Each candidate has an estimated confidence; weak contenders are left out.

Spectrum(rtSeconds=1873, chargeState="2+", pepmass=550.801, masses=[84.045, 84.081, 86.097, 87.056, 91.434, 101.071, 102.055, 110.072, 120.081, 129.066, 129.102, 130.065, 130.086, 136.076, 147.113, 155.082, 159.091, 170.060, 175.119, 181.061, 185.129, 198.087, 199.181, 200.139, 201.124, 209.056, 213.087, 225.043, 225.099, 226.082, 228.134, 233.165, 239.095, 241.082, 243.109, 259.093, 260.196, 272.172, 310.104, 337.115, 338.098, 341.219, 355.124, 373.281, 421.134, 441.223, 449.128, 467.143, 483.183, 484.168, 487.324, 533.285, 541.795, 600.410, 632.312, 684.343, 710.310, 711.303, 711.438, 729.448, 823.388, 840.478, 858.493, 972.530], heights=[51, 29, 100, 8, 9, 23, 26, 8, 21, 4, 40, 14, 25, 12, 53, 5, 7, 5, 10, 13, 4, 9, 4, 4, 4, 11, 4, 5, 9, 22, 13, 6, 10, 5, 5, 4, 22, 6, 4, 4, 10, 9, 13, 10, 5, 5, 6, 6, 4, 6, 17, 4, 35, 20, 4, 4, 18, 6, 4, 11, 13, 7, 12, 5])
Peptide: QNEELNLLK [99%]
Mods: none
Formula: C47H81N13O17
Monoisotopic mass: 1099.5873 Da
Matched intensity: 73%
Bonds covered: 8 of 8
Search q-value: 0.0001
From protein: Kinectin (Ktn1, Q61595)
Residues whose order the peaks leave open: none
Fragment ions: 86.097 imm L/I | 147.113 y1 | 84.045 imm E-H2O | 129.102 y1-H2O | 541.795 p-H2O²⁺ | 84.081 imm K-NH3 | 102.055 imm E | 130.086 y1-NH3 | 101.071 a1 | 226.082 b2-NH3 | 260.196 y2 | 600.410 y5 | 710.310 b6-H2O | 487.324 y4 | 355.124 b3-NH3 | 823.388 b7-H2O | 228.134 int. LN | 858.493 y7 | 729.448 y6 | 373.281 y3 | 225.099 b2-H2O | 341.219 int. LNL | 87.056 imm N | 840.478 y7-H2O | 484.168 b4-NH3 | 243.109 b2 | 241.082 int. EE-H2O | 972.530 y8 | 483.183 b4-H2O | 711.438 y6-H2O | 200.139 int. LN-CO | 259.093 int. EE

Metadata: The sample derives from Mus musculus. Recorded for this sample: strain: B16F10; material: cells; genotype: stable expression of TurboID-MFN2; extract: streptavidin pull-down of biotinylated proteins. Peptides were produced with trypsin as the protease. The peptide ions were fragmented by HCD; the mass spectrometer was Q Exactive.